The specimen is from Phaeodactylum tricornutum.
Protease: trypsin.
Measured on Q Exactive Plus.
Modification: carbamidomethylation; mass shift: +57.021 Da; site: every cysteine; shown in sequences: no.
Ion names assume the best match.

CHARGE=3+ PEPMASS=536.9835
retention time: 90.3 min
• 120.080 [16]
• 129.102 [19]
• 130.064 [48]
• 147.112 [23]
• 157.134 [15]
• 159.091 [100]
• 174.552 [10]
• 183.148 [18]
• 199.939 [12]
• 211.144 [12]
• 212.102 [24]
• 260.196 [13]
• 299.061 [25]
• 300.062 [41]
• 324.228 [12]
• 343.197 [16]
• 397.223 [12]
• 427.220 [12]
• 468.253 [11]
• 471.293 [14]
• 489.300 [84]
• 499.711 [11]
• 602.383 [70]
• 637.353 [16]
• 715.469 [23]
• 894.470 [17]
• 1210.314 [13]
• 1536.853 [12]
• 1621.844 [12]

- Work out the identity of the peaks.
  y1 +K at 147.112, y2 +L at 260.196, y5 +GTA at 489.300, y6 +L at 602.383, y7 +L at 715.469, b2 +LP at 211.144, b4 +DT at 427.220, b6 +PL at 637.353, b8 +WA at 894.470, y1-H2O at 129.102, y5-H2O at 471.293, a2 at 183.148, int. LGTA at 343.197, int. PLW at 397.223, W immonium at 159.091

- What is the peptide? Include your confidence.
  LPDTPLWALLGTALK
Conf.: 99%

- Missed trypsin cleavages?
  Missed sites: 0.

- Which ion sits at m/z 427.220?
  The ion observed at m/z 427.220 is b4. It represents the first 4 residues (LPDT), charge 1+.